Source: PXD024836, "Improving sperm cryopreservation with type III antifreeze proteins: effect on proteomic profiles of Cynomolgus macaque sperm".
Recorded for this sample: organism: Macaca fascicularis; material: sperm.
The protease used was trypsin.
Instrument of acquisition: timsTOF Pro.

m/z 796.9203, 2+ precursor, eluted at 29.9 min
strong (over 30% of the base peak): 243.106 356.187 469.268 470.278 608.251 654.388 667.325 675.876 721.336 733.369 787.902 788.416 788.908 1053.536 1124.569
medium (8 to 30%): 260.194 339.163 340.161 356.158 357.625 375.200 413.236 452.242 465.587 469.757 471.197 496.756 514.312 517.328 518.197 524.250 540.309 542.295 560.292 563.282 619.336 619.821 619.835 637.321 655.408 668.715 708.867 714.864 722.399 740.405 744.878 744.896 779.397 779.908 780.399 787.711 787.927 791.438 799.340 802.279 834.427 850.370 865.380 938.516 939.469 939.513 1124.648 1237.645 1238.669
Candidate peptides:
#1 NQLLADFHHIGSIK [0.99]
Modified residues: none; Elemental formula: C72H113N21O20; Calculated mass: 1591.8471 Da; Precursor mass error: -13.2 ppm; Matched intensity: 49%; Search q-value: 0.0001
Fragment matches:
| m/z | ion |
|---|---|
| 260.194 | y2+ |
| 517.328 | y5+ |
| 654.388 | y6+ |
| 791.438 | y7+ |
| 938.516 | y8+ |
| 469.757 | y8++ |
| 1053.536 | y9+ |
| 1124.569 | y10+ |
| 1237.645 | y11+ |
| 619.336 | y11++ |
| 675.876 | y12++ |
| 243.106 | b2+ |
| 356.187 | b3+ |
| 469.268 | b4+ |
| 540.309 | b5+ |
| 939.469 | b8+ |
| 667.325 | b12++ |
| 339.163 | b3-NH3+ |
| 452.242 | b4-NH3+ |
| 637.321 | b6-H2O+ |
| 714.864 | b13-H2O++ |
| 787.927 | p-H2O++ |
| 788.416 | p-NH3++ |
| 413.236 | internal-LLAD |
| 619.835 | y11++ iso1 |